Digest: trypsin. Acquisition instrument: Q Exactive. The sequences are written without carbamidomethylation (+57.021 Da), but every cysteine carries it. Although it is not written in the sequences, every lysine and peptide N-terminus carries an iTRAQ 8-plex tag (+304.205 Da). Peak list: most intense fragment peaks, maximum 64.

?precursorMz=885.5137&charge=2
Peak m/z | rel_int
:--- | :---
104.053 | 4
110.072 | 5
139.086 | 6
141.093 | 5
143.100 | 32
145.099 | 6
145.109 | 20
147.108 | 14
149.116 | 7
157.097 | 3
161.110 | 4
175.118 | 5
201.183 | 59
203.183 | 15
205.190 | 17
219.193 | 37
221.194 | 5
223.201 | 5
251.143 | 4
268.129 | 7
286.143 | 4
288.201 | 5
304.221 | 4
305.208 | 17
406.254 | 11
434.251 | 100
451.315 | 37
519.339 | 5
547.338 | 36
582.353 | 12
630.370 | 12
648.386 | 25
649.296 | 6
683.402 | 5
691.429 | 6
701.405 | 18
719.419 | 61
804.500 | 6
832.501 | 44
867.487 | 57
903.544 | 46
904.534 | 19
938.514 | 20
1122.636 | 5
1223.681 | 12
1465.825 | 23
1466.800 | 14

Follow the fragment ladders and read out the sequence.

The precursor at m/z 885.5137 with charge 2+ has a neutral mass of 1769.013 Da.

Reading the y ions from the C-terminus, with water plus a proton (19.018) as the start:
y1 451.315: +432.297 = K(+304.21)
y2 582.353: +131.038 = M
y3 683.402: +101.049 = T
y5 867.487: +184.085 = a gap (could be P + S, in either order)
y6 938.514: +71.027 = A
y8 1122.636: +184.122 = a gap (could be A + L/I, in either order)
y9 1223.681: +101.045 = T
Going from the last y ion to the whole peptide (MH+): 546.34 = a gap (could be E + L/I, after taking off the terminal +304.21, in either order)

b series, read from the N-terminus, beginning at a proton (1.007):
b1 434.251: +433.244 = E with the terminal +304.21
b2 547.338: +113.087 = L/I
b3 648.386: +101.048 = T
b4 719.419: +71.033 = A
b5 832.501: +113.082 = L/I
b6 903.544: +71.043 = A

Sequence with mass gaps: ELTALA[184.085]TMK. L is written for L/I.

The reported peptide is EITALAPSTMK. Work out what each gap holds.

PS accounts for the 184.085 gap (calc. 184.085).
Peptide mass: 1769.022 Da (calculated).

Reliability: 99%
Ions assigned: 451.315 y1 | 582.353 y2 | 683.402 y3 | 867.487 y5 | 938.514 y6 | 1122.636 y8 | 1223.681 y9 | 434.251 b1 | 547.338 b2 | 648.386 b3 | 719.419 b4 | 832.501 b5 | 903.544 b6 | 630.370 b3-H2O | 701.405 b4-H2O | 406.254 a1 | 519.339 a2 | 104.053 imm. M | 305.208 whole tag